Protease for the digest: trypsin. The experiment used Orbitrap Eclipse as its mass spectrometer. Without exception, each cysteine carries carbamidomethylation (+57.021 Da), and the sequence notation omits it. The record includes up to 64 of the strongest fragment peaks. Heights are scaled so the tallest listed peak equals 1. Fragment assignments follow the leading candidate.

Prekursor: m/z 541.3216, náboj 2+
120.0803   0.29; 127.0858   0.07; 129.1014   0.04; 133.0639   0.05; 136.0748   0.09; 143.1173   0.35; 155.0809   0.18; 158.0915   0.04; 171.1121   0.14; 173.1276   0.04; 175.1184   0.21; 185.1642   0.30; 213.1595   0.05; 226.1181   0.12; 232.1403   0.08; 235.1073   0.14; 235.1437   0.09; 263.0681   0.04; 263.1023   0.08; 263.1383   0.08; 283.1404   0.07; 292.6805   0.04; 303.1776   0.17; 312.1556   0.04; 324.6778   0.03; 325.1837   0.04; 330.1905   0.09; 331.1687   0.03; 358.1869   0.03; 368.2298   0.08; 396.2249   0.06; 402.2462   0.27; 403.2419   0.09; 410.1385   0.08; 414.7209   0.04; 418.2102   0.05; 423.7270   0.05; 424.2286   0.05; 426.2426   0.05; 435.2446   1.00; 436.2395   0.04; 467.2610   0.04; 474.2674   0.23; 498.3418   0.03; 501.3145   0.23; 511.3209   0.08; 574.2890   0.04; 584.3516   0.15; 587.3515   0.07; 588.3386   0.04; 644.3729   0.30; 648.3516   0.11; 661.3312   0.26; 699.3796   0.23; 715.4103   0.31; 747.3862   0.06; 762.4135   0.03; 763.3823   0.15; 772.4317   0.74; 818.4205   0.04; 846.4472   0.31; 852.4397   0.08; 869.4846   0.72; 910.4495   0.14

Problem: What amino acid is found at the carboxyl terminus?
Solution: Arginine (R)

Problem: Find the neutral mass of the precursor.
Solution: It is 1080.629 Da, since (m/z − 1.00728) × 2 gives that value.

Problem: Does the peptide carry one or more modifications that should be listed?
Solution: The answer is no.

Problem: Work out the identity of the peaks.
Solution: 127.0858 internal PG-CO; 155.0809 internal PG; 158.0915 y(1)-NH3; 175.1184 y(1); 185.1642 a(2); 213.1595 b(2); 226.1181 internal PGA; 283.1404 internal PGAG; 396.2249 internal PGAGL; 426.2426 y(9)-H2O²⁺; 435.2446 y(9)²⁺; 467.2610 internal PGAGLA; 474.2674 y(4); 587.3515 y(5); 644.3729 y(6); 715.4103 y(7); 772.4317 y(8); 869.4846 y(9)

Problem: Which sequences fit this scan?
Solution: VIPGAGLAVER (99%)
Probable co-eluting peptide: AVFDM[Oxidation]VVAGR, 2+, precursor 540.78. Ions: 171.1121 b(2); 232.1403 y(2); 303.1776 y(3); 402.2462 y(4); 501.3145 y(5); 648.3516 y(6); 763.3823 y(7); 910.4495 y(8)